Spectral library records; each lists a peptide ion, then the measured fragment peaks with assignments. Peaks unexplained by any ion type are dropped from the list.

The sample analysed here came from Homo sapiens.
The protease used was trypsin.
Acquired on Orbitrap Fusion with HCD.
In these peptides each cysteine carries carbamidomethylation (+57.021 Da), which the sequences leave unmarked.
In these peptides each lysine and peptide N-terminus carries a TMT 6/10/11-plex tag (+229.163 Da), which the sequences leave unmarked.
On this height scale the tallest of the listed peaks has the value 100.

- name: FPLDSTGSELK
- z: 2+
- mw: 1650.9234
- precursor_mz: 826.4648
230.170:100 "cleaved tag", 349.244:20 "a1", 376.276:36 "y1", 377.238:53 "b1", 489.361:11 "y2", 638.355:10 "y10^2+", 702.402:29 "b4", 762.456:9 "y5", 817.458:12 "parent-H2O^2+", 863.500:9 "y6",
950.536:34 "y7", 1065.561:11 "y8", 1163.579:9 "b9", 1275.699:66 "y10"
END
Chance of being right: 0.90

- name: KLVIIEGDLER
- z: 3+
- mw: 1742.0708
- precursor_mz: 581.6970
102.055:8 "imm E", 175.119:38 "y1", 230.170:17 "cleaved tag", 294.218:13 "b1^2+", 350.759:30 "b2^2+", 400.294:66 "b3^2+", 417.245:46 "y3", 456.836:51 "b4^2+", 513.378:19 "b5^2+", 577.900:21 "b6^2+",
589.293:19 "y5", 663.924:100 "b8^2+", 718.337:24 "y6", 720.470:12 "b9^2+", 784.988:18 "b10^2+", 831.421:32 "y7", 944.505:40 "y8", 1043.572:11 "y9", 1156.658:14 "y10"
END
Chance of being right: 0.99

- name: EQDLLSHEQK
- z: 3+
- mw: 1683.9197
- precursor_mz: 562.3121
110.071:75 "imm H", 197.103:11 "internal-SH-CO", 225.098:15 "internal-SH", 230.170:32 "cleaved tag", 267.109:9 "internal-HE", 359.212:8 "b1", 376.275:55 "y1", 385.721:46 "y4^2+", 420.233:7 "y5-H2O^2+", 429.237:23 "y5^2+",
487.309:13 "y2-NH3", 504.334:81 "y2", 517.777:11 "b7-H2O^2+", 526.781:15 "b7^2+", 542.322:12 "y7^2+", 556.311:32 "parent-H2O^3+", 591.303:25 "b8^2+", 602.298:88 "b3", 615.367:10 "y3-H2O", 633.377:100 "y3",
655.337:9 "b9^2+", 715.383:88 "b4", 770.434:32 "y4", 800.469:7 "a5", 828.466:58 "b5", 857.467:33 "y5", 897.487:36 "b6-H2O", 915.499:70 "b6"
END
Chance of being right: 0.99

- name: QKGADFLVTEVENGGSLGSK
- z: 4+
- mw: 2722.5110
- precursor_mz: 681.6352
102.055:5 "imm E", 172.072:3 "internal-NG", 229.118:3 "internal-EV", 230.170:6 "cleaved tag", 231.098:4 "internal-TE", 376.276:16 "y1", 463.308:23 "y2", 479.790:15 "b5^2+", 502.320:5 "y3-H2O", 520.329:100 "y3",
553.324:17 "b6^2+", 609.866:41 "b7^2+", 633.415:22 "y4", 659.401:53 "b8^2+", 700.920:22 "b9-H2O^2+", 709.925:22 "b9^2+", 720.448:11 "y5", 765.441:21 "b10-H2O^2+", 774.446:68 "b10^2+", 777.467:9 "y6",
823.981:23 "b11^2+", 834.490:9 "y7", 888.503:20 "b12^2+", 945.523:4 "b13^2+", 948.533:6 "y8", 958.573:3 "b5", 1037.056:6 "b16-H2O^2+", 1077.574:4 "y9", 1317.795:3 "b8"
END
Chance of being right: 0.99

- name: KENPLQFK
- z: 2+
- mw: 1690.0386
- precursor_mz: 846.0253
230.170:100 "cleaved tag", 376.276:65 "y1", 523.344:54 "y2", 584.859:22 "b6^2+", 587.429:39 "b1", 651.403:36 "y3", 688.478:13 "a2", 716.472:40 "b2", 802.523:11 "a3", 830.515:71 "b3",
837.018:22 "parent-H2O^2+", 837.517:61 "parent-NH3^2+", 861.539:66 "y5", 927.565:10 "b4", 975.585:31 "y6", 1012.660:15 "a5", 1040.654:34 "b5", 1104.626:34 "y7", 1140.711:9 "a6", 1168.710:58 "b6",
1315.778:24 "b7"
END
Chance of being right: 0.99